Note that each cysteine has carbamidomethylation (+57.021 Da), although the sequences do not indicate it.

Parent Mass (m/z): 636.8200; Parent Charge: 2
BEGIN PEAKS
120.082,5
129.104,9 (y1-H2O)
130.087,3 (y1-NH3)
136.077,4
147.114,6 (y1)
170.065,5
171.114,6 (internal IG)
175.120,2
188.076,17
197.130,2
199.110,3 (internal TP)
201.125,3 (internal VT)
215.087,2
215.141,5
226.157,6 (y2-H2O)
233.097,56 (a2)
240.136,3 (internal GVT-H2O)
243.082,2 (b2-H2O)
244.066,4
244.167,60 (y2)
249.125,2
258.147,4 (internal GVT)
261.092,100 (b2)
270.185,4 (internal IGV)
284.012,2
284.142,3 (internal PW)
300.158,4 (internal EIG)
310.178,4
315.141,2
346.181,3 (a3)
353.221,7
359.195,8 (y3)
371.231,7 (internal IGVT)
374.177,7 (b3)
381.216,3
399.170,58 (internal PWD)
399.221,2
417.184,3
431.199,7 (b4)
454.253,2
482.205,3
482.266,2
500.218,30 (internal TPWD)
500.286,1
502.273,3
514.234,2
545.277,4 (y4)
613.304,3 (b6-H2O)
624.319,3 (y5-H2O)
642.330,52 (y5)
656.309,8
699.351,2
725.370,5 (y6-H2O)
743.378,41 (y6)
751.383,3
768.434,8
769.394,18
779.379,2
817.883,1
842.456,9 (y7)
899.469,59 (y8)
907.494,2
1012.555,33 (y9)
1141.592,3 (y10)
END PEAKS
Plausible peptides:
1. MEIGVTPWDPK - 90%
Mods: none
Molecular formula: C58H89N13O17S
Calculated monoisotopic mass: 1271.6220 Da
Precursor error: +2.7 ppm
From protein: G protein-activated inward rectifier potassium channel 4 (KCNJ5, P48544)
Residues: 13-23
Neutral mass: 1271.625 Da
Residues the ladder does not order: none

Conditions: Material from Homo sapiens was analysed. Fragmentation technique: HCD.